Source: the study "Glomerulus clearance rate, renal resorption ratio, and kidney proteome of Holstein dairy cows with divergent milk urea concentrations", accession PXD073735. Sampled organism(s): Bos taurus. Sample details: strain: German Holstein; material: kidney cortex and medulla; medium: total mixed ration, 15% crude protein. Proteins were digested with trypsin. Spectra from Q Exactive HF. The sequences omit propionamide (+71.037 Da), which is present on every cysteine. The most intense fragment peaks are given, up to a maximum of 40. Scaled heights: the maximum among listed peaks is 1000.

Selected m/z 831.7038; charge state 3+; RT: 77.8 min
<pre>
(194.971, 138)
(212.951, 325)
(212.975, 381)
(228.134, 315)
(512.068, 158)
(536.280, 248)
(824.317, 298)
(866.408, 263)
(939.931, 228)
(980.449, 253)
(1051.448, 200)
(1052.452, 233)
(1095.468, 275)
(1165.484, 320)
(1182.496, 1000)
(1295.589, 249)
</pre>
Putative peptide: TSDNQMFVQFISDNSNEGQGFK - good, 90%
Formula: C106H157N29O39S; Theoretical neutral mass: 2492.0914 Da; Intensity explained: 75%; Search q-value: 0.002; Protein match: Cubilin (CUBN, F1MKV7); Organism: Bos taurus; Precursor neutral mass: 2492.090 Da; Residues the ladder does not order: T1-F7, V8-Q9, S15-E17, G18-K22
Peak annotations: y5 536.28, y8 +SNE 866.41, y9 +N 980.45, y10 +D 1095.47, y11 +S 1182.50, y12 +I 1295.59, b7 824.32, b9 +VQ 1051.45, y11-NH3 1165.48, VQ internal 228.13, b9 13C 1052.45